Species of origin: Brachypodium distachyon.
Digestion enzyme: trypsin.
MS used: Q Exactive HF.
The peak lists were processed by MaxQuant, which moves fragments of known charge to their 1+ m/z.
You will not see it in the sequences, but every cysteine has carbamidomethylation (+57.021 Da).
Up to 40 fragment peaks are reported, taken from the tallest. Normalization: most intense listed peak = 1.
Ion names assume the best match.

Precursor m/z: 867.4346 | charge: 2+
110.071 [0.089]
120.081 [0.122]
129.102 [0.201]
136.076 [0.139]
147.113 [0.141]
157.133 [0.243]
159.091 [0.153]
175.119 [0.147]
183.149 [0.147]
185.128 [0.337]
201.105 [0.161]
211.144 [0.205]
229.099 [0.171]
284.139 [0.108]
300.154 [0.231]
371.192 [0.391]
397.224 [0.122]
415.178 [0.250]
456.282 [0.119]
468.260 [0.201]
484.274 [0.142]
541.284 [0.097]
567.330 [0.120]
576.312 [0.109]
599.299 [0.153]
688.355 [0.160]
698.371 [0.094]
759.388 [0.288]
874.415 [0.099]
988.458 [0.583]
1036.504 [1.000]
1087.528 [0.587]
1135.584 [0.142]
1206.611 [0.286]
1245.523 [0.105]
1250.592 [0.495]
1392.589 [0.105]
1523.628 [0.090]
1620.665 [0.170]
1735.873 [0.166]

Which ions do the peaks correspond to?
120.081 -> Imm-F, 129.102 -> y(1)-H2O, 147.113 -> y(1), 159.091 -> Imm-W, 201.105 -> a(2), 229.099 -> b(2), 397.224 -> PWL internal, 415.178 -> b(3), 468.260 -> PWLA internal, 567.330 -> PWLAV internal, 576.312 -> y(5), 599.299 -> b(5), 698.371 -> b(6), 1036.504 -> y(9), 1135.584 -> y(10), 1206.611 -> y(11)

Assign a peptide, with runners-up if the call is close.
MPWLAVPFTDSEGRK
How sure: 0.99

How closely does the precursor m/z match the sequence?
The m/z should be 867.4376 in theory, so the error is -3.5 ppm.

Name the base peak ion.
mz=1036.504; ion=y(9); description=the last 9 residues (PFTDSEGRK), charge 1+